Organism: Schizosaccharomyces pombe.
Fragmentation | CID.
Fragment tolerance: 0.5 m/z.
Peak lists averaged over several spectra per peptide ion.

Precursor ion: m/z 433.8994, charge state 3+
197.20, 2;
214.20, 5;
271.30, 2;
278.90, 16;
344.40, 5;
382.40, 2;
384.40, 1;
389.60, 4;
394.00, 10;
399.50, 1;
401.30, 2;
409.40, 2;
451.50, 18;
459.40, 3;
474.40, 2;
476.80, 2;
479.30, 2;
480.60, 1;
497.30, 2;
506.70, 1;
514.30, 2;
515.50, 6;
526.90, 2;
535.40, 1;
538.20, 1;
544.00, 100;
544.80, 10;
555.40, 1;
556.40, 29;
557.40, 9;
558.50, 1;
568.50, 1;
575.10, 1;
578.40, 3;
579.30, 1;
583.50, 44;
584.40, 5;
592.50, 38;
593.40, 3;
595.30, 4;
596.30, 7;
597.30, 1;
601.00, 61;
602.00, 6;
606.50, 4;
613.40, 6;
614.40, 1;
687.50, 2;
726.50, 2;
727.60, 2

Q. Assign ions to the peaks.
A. 459.40 = y4; 556.40 = y5 +P; 278.90 = y5^2; 344.40 = y6^2 +M; 394.00 = y7^2 +V; 451.50 = y8^2 +D; 515.50 = y9^2 +Q; 544.00 = y10^2 +G; 601.00 = y11^2 +N; 214.20 = b2 +VN; 514.30 = b5 +GQD; 613.40 = b6 +V; 595.30 = b6-H2O; 596.30 = b6-NH3; 557.40 = y5 isotope; 597.30 = b6-NH3 isotope; 614.40 = b6 isotope

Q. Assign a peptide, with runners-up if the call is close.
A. VNGQDVMPGVRK [0.99]

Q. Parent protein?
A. Glucose-6-phosphate isomerase (pgi1, P78917), residues 118 to 129.

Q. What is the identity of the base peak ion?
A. m/z 544.00, ion y10^2, the last 10 residues (GQDVMPGVRK), charge 2+.